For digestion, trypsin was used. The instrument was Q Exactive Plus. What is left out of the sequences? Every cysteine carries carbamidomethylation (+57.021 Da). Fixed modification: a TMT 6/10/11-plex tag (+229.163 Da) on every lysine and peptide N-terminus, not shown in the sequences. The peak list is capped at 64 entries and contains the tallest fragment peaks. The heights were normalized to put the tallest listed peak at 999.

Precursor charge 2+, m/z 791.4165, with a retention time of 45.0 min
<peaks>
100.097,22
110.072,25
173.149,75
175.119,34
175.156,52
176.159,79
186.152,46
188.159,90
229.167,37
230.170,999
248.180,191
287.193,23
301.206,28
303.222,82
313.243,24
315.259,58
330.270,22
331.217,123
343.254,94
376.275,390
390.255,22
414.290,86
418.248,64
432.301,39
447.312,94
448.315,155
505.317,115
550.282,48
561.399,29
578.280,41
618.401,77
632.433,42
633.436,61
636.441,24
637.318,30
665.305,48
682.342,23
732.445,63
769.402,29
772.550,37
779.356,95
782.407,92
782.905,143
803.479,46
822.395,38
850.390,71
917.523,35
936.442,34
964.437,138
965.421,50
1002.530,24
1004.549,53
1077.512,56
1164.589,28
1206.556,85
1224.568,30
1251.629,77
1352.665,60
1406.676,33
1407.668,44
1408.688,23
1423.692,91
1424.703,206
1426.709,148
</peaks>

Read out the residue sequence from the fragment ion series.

The precursor has m/z 791.4165 and charge 2+, which gives a neutral mass of 1580.818 Da.

y series, C-terminal end first, starting from the mass of water plus a proton (19.018):
y1 376.275: +357.257 = K(+229.16)
y2 505.317: +129.042 = E
y3 618.401: +113.084 = L/I
y4 732.445: +114.044 = N
y5 803.479: +71.034 = A
y6 917.523: +114.044 = N
y7 1004.549: +87.026 = S
y8 1164.589: +160.040 = C(+57.02)
y9 1251.629: +87.040 = S
From the last y ion to the intact peptide (MH+): 330.20 = T with the terminal +229.16

b series, N-terminal residue first, counted from a proton (1.007):
b1 331.217: +330.210 = T with the terminal +229.16
b2 418.248: +87.031 = S
b3 578.280: +160.032 = C(+57.02)
b4 665.305: +87.025 = S
b5 779.356: +114.051 = N
b6 850.390: +71.034 = A
b7 964.437: +114.047 = N
b8 1077.512: +113.075 = L/I
b9 1206.556: +129.044 = E
Last b ion to whole peptide (MH+, less water): 357.26 = K(+229.16)

TSCSNANLEK matches; calculated mass 1580.823 Da. The masses do not tell L from I, so that choice is not read from the ladders.

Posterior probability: 99%
Fragment matches: whole tag = 230.170; y(1) = 376.275; precursor-NH3++ = 782.905; b(7) = 964.437; b(1) = 331.217; y(2) = 505.317; b(5) = 779.356; precursor-H2O++ = 782.407; b(9) = 1206.556; a(1) = 303.222; y(3) = 618.401; y(9) = 1251.629; b(6) = 850.390; b(2) = 418.248; y(4) = 732.445; b(8) = 1077.512; y(7) = 1004.549; b(4) = 665.305; a(3) = 550.282; y(5) = 803.479; b(3) = 578.280; a(6) = 822.395; y(6) = 917.523; a(7) = 936.442; a(4) = 637.318; y(8) = 1164.589; a(2) = 390.255